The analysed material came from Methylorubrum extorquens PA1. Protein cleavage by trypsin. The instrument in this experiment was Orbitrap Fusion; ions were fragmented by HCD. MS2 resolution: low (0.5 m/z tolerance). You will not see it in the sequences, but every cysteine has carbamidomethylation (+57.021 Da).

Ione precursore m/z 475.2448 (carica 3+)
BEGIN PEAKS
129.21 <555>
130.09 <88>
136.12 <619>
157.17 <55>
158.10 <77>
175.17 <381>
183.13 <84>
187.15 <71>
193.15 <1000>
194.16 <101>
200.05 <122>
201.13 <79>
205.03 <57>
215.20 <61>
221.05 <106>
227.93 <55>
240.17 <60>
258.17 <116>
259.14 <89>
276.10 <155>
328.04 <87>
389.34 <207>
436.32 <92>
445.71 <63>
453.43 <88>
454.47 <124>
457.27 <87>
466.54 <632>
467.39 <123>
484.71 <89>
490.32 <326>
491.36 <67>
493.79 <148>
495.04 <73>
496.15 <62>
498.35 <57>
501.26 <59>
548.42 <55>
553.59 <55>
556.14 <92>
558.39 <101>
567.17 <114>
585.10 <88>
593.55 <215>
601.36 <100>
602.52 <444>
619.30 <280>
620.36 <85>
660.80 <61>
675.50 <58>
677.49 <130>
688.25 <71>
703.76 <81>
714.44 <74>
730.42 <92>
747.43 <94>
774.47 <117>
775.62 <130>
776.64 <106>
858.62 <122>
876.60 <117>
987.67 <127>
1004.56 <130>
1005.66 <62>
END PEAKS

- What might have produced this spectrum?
  GYAKQEQETLTR
Confidence: 0.99
Competing matches: none

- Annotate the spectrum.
  193.15 -> a2, 136.12 -> imm Y, 602.52 -> y10^2, 175.17 -> y1, 490.32 -> y4, 619.30 -> y5, 593.55 -> y10-18^2, 389.34 -> y3, 276.10 -> y2, 1004.56 -> y8, 677.49 -> b6, 876.60 -> y7, 258.17 -> y2-18, 567.17 -> y9^2, 221.05 -> b2, 601.36 -> y5-18, 747.43 -> y6, 620.36 -> y5 isotope, 158.10 -> y1-17, 491.36 -> y4 isotope, 1005.66 -> y8 isotope, 548.42 -> b5, 157.17 -> y1-18

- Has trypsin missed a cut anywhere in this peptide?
  Yes, 1: after K4.

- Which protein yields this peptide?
  LemA family protein (BK022_00730, A0A1S1P5F0), residues 75 to 86 (other genes whose proteins hold it: 2).

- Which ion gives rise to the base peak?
  The peak at m/z 193.15 is a2: the first 2 residues (GY), charge 1+, minus CO.